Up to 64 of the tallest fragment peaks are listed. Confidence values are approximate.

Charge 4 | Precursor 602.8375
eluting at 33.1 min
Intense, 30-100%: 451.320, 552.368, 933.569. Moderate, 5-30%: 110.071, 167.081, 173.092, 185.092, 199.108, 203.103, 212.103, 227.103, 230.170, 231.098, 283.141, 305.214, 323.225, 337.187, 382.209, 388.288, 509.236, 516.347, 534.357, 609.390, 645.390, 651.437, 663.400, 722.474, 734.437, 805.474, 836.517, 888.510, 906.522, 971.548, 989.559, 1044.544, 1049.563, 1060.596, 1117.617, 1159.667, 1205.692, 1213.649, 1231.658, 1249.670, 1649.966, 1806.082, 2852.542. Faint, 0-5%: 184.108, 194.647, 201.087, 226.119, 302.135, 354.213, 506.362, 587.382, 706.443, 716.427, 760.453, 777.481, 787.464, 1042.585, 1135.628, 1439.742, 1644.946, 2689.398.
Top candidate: K(tmtpro)TEAATTAGNPEPNAVTK(tmtpro) (0.90); alternatively (tmtpro)-KTEAATTAGNPEPNAVTK(tmtpro) (0.10)
The fragments leave the site open.
Mods: a TMTpro tag on K1 and a TMTpro tag on K18 | Molecular formula: C91[13C]14H176N24[15N]4O35 | Theoretical neutral mass: 2407.3204 Da | Mass error: +0.2 ppm | Matched intensity: 75% | Cleavages seen: 13 of 17 | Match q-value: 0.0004 | From protein: Microtubule-associated protein (Map4, A0A8I6ART8) | Protein's organism: Rattus norvegicus
Assigned peaks under the best match: internal AT (173.092), internal NP-CO (184.108), internal TT-H2O (185.092), internal PE-CO (199.108), internal EA (201.087), internal TT (203.103), internal NP (212.103), internal PE (227.103), internal TE (231.098), internal PNA (283.141), internal TEA (302.135), cleaved tag (305.214), internal PNAV (382.209), y(1) (451.320), a(2) (506.362), internal PEPNA (509.236), b(2)-H2O (516.347), b(2) (534.357), y(2) (552.368), b(3)-H2O (645.390), y(3) (651.437), b(3) (663.400), a(4) (706.443), b(4)-H2O (716.427), y(4) (722.474), b(4) (734.437), a(5) (777.481), b(5)-H2O (787.464), b(5) (805.474), y(5) (836.517), b(6)-H2O (888.510), b(6) (906.522), y(6) (933.569), b(7)-H2O (989.559), b(8)-H2O (1060.596), b(9)-H2O (1117.617), b(9) (1135.628), y(8) (1159.667), b(10)-H2O (1231.658), b(10) (1249.670)

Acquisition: The sample comes from Rattus norvegicus. Experimental condition: material: hippocampus; time: young adult (8 weeks old at start); tmt mix: ethanol gavage and water gavage rats; fraction: 18. Protein cleavage by trypsin. Spectra from Q Exactive HF.